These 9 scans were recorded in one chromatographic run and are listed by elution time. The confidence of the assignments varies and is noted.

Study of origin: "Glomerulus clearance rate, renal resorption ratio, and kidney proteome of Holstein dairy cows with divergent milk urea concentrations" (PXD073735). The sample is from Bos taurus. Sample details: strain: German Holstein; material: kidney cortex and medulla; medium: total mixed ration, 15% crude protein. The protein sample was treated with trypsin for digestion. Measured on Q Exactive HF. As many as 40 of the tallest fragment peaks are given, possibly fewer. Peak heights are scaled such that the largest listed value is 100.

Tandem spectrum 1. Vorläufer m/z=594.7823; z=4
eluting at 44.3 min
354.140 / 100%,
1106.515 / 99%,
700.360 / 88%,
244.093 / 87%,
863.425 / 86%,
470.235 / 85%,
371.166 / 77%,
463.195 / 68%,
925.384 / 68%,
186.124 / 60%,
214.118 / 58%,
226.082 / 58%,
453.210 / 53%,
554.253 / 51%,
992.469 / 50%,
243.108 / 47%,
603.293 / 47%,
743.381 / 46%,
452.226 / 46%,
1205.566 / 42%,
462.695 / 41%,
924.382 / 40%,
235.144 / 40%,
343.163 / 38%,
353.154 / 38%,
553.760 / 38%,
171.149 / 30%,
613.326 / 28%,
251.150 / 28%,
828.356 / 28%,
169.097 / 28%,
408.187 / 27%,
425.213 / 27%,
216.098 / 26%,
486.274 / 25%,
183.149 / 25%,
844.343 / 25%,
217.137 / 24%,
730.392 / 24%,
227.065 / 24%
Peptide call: QNQVQDNENVVNEYSSHLEK selected as M+2
Confidence: good, 85%
Also possible: none in contention
Share of listed intensity explained: 68%; Protein's organism: Bos taurus; Order not shown by the fragments: Q1-N2, Q5-V10, S16-K20
Matched peaks: 186.124 (internal NV-CO), 214.118 (internal NV), 216.098 (internal QD-CO), 226.082 (b2-NH3), 243.108 (b2), 244.093 (internal QD), 251.150 (internal HL), 343.163 (internal VQD), 353.154 (b3-H2O), 354.140 (b3-NH3), 371.166 (b3), 425.213 (internal SSHL), 452.226 (b4-H2O), 453.210 (b4-NH3), 470.235 (b4), 553.760 (y9 2+), 603.293 (y10 2+), 613.326 (y5), 700.360 (y6), 863.425 (y7), 992.469 (y8), 1106.515 (y9), 1205.566 (y10)

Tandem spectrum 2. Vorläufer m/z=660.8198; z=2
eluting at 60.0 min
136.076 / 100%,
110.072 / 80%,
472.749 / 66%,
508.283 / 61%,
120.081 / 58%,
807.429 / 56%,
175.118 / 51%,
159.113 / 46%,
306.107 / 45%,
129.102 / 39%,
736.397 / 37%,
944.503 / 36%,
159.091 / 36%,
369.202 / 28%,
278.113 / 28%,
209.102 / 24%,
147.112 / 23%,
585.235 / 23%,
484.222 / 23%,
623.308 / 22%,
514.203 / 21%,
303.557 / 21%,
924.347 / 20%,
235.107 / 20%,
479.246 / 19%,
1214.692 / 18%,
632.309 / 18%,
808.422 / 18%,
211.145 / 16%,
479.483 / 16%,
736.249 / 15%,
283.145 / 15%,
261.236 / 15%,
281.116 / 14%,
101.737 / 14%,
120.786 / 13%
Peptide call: [+27.9949]-NYAHALDGLYR
Confidence: good, 85%
Also possible: none in contention
Share of listed intensity explained: 58%; Protein's organism: Bos taurus; Order not shown by the fragments: N1-Y2, G8-Y10
Matched peaks: 110.072 (Imm-H), 136.076 (Imm-Y), 175.118 (y1), 209.102 (internal AH), 235.107 (internal YA), 278.113 (a2), 306.107 (b2), 472.749 (y8 2+), 508.283 (y4), 514.203 (b4), 585.235 (b5), 623.308 (y5), 736.397 (y6), 807.429 (y7), 944.503 (y8)

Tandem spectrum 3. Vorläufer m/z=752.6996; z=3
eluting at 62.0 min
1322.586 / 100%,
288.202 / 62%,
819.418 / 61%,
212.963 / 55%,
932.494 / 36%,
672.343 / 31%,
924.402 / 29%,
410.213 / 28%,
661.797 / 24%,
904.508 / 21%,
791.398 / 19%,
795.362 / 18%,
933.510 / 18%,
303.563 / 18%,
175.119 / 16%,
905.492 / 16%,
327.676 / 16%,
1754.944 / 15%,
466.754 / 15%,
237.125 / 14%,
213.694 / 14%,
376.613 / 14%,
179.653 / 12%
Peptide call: GRPITM[+15.9949]FIPSDVENYDDIR selected as M+2
Confidence: good, 85%
Also possible: none in contention
Share of listed intensity explained: 70%; Protein's organism: Bos taurus; Order not shown by the fragments: G1-M6, P9-V12, N14-D17
Matched peaks: 175.119 (y1), 288.202 (y2), 327.676 (b6-H2O 2+), 410.213 (b7 2+), 466.754 (b8 2+), 661.797 (y11 2+), 672.343 (b6), 795.362 (y6), 819.418 (b7), 904.508 (a8), 924.402 (y7), 932.494 (b8), 1322.586 (y11)

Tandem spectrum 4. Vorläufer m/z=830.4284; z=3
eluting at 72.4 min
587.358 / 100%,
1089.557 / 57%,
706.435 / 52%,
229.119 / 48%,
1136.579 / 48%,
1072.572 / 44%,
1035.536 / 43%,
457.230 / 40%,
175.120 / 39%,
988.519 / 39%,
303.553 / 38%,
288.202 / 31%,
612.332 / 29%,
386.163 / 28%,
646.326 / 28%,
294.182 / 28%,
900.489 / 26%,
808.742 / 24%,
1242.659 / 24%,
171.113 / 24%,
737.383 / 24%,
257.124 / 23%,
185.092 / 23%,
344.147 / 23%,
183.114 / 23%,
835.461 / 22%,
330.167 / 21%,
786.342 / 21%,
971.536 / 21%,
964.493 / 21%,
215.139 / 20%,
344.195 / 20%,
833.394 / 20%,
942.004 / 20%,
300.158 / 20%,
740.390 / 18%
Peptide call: AGQELLQQQQGGITAEVM[+15.9949]MGILR selected as M+2
Confidence: tentative, 45%
Also possible: AGQELLQQQQGGITAEVMM[+15.9949]GILR selected as M+2 [tentative, 40%]
Protein's organism: Bos taurus
Matched peaks (first sequence): 175.120 (y1), 257.124 (b3), 288.202 (y2), 386.163 (b4), 612.332 (b6), 737.383 (y14-H2O 2+), 740.390 (b7), 835.461 (y7), 964.493 (y8), 971.536 (y9-CH4SO), 1035.536 (y9), 1136.579 (y10)

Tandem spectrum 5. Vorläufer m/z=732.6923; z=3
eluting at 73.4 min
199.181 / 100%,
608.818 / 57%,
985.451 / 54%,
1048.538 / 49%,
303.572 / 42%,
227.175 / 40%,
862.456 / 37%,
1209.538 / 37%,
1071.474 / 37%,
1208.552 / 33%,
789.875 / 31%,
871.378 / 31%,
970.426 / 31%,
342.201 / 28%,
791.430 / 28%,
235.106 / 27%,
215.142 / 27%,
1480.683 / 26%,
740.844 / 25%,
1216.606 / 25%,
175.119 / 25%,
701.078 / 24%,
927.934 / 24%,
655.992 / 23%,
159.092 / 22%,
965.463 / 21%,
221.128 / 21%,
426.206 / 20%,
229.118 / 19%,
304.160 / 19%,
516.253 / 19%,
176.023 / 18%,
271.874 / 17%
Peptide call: LLDFEVTGLHTVYEETC[+71.0371]R
Confidence: good, 90%
Also possible: none in contention
Share of listed intensity explained: 38%; Protein's organism: Bos taurus; Order not shown by the fragments: F4-E5, V6-H10, V12-C17
Matched peaks: 175.119 (y1), 199.181 (a2), 227.175 (b2), 229.118 (internal LD), 342.201 (b3), 789.875 (y13 2+), 927.934 (y15 2+), 970.426 (y7), 985.451 (y16 2+), 1071.474 (y8)

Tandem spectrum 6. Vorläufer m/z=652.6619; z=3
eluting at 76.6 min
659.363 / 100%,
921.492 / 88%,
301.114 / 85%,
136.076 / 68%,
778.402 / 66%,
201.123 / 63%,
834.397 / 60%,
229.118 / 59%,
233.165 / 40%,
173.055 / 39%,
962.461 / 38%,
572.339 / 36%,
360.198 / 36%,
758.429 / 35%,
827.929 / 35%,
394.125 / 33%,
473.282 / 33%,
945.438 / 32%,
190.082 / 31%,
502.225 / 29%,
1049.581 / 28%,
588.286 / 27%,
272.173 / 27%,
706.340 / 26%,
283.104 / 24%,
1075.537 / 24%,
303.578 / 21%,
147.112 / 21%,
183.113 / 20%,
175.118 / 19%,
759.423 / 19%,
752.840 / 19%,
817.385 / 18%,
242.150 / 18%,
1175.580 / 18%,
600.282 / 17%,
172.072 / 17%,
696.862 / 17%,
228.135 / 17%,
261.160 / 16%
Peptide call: DGQVYDDLKYVWLQGR selected as M+1
Confidence: firm, 99%
Also possible: none in contention
Share of listed intensity explained: 61%; Protein's organism: Bos taurus; Order not shown by the fragments: D1-G2, D6-L8, Q14-G15
Matched peaks: 136.076 (Imm-Y), 173.055 (b2), 175.118 (y1), 201.123 (internal DL-CO), 228.135 (internal QV), 229.118 (internal DL), 242.150 (internal LQ), 283.104 (b3-H2O), 301.114 (b3), 360.198 (y3), 394.125 (internal YDD), 473.282 (y4), 659.363 (y5), 696.862 (y11 2+), 758.429 (y6), 778.402 (y12 2+), 827.929 (y13 2+), 921.492 (y7), 1049.581 (y8)

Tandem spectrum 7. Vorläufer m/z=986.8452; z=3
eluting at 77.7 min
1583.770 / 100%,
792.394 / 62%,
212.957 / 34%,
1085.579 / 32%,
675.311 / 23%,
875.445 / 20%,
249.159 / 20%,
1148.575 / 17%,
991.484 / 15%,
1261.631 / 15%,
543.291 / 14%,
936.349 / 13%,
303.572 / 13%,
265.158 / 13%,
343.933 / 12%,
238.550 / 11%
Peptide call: YLQGTGC[+71.0371]IAGLLLPGSQEPLSIHEAYR selected as M+1
Confidence: tentative, 60%
Also possible: none in contention
Matched peaks: 249.159 (a2), 543.291 (y9 2+), 675.311 (y5), 792.394 (y14 2+), 875.445 (y7), 1085.579 (y9), 1148.575 (b11), 1583.770 (y14)

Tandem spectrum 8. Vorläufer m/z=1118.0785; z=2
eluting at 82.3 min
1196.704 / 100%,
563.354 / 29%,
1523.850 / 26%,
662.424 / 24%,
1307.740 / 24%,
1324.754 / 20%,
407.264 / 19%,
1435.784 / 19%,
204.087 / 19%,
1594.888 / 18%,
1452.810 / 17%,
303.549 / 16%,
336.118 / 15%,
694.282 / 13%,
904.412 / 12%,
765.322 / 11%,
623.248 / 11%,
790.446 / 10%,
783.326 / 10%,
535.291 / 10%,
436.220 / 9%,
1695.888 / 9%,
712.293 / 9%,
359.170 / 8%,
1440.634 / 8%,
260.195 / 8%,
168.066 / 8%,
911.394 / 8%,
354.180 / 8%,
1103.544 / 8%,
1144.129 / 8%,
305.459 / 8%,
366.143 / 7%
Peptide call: YGDFGTAAQQPD[-18.0106]GLAVVGVFLK
Confidence: speculative, 35%
Also possible: none in contention
Matched peaks: 260.195 (y2), 336.118 (b3), 407.264 (y3), 436.220 (internal PD[-18.0106]GLA), 563.354 (y5), 623.248 (b6-H2O), 662.424 (y6), 694.282 (b7-H2O), 712.293 (b7), 765.322 (b8-H2O), 783.326 (b8), 911.394 (b9), 1196.704 (y12), 1307.740 (y13-NH3), 1324.754 (y13), 1435.784 (y14-NH3), 1452.810 (y14), 1523.850 (y15), 1594.888 (y16)

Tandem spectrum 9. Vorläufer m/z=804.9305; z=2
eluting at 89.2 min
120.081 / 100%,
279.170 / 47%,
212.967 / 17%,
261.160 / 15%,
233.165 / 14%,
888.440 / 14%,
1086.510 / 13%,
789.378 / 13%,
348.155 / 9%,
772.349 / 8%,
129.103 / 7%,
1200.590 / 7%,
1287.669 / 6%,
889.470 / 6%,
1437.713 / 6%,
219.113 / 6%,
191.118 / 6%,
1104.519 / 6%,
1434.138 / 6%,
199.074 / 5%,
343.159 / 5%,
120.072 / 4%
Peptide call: FAEVENVVDTILFL
Confidence: good, 90%
Also possible: none in contention
Share of listed intensity explained: 75%; Protein's organism: Bos taurus; Order not shown by the fragments: F1-A2, V4-V7, D9-T10, F13-L14
Matched peaks: 120.081 (Imm-F), 191.118 (a2), 219.113 (b2), 261.160 (y2-H2O), 279.170 (y2), 343.159 (internal VEN), 348.155 (b3), 772.349 (b7-NH3), 789.378 (b7), 888.440 (b8), 1086.510 (b10-H2O), 1104.519 (b10)